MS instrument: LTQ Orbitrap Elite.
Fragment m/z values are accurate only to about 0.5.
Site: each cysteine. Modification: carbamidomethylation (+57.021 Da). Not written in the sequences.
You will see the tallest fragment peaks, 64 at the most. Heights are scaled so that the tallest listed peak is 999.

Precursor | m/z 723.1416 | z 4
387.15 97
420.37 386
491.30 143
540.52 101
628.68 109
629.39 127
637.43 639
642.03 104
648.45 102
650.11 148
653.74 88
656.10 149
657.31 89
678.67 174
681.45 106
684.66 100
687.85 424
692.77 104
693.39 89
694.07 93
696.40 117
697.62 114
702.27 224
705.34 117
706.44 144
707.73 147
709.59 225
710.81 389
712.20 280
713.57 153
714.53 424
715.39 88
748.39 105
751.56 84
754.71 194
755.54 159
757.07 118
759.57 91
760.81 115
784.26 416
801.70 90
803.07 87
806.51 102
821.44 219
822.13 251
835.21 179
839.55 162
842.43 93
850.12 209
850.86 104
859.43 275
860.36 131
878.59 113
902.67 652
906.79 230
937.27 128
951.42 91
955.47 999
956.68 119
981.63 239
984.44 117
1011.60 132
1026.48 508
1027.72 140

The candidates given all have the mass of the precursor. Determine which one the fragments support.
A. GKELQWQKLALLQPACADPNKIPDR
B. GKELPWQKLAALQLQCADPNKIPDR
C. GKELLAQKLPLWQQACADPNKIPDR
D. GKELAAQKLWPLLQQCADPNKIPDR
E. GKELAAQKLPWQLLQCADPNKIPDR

C, namely GKELLAQKLPLWQQACADPNKIPDR.

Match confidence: very high, 99%
Assigned peaks: 955.47: y16 2+ | 637.43: y16 3+ | 1026.48: b18 2+ | 420.37: y7 2+ | 981.63: b9 | 906.79: y15 2+ | 850.12: y14 2+ | 839.55: y7 | 1011.60: y17 2+ | 757.07: y13 2+ | 692.77: y12 2+ | 387.15: y3